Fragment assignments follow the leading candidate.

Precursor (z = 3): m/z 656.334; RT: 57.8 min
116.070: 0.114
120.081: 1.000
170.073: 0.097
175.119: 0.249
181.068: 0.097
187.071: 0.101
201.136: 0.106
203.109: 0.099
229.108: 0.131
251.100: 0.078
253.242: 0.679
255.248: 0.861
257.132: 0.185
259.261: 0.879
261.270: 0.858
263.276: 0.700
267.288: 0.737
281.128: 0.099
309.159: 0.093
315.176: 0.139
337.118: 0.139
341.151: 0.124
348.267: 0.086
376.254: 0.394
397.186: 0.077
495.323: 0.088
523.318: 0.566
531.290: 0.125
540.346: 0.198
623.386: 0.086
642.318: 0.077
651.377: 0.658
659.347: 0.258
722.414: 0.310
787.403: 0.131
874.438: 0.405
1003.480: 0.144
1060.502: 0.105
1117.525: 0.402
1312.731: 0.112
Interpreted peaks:
| m/z | ion |
|---|---|
| 120.081 | imm. F |
| 175.119 | y1 |
| 187.071 | int(GE) |
| 376.254 | b1 |
| 495.323 | a2 |
| 523.318 | b2 |
| 531.290 | y4 |
| 623.386 | a3 |
| 642.318 | y5-17 |
| 651.377 | b3 |
| 659.347 | y5 |
| 722.414 | b4 |
| 787.403 | y6 |
| 874.438 | y7 |
| 1003.480 | y8 |
| 1060.502 | y9 |
| 1117.525 | y10 |
Proposed peptide: (+304.21)-AFQAQGGESQQEVQR (0.99)
PTMs: a TMTpro tag on the N-terminus | Formula: C76[13C]7H132N24[15N]2O29 | Intensity explained: 43% | Bond coverage: 12 of 14 | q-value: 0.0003 | Observed mass: 1965.980 Da | Order taken from the database: E12-Q14

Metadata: Species: Cricetulus griseus. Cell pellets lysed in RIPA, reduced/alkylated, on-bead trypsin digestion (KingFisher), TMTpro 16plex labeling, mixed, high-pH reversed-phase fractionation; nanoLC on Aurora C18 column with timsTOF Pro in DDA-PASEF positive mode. Conditions of this sample: run type: fraction series; strain: CHO-K1 GS; material: cells; extract: tryptic peptides, high pH reversed-phase fraction; fraction: fraction 1. Proteolysis was carried out with trypsin. Run on timsTOF Pro.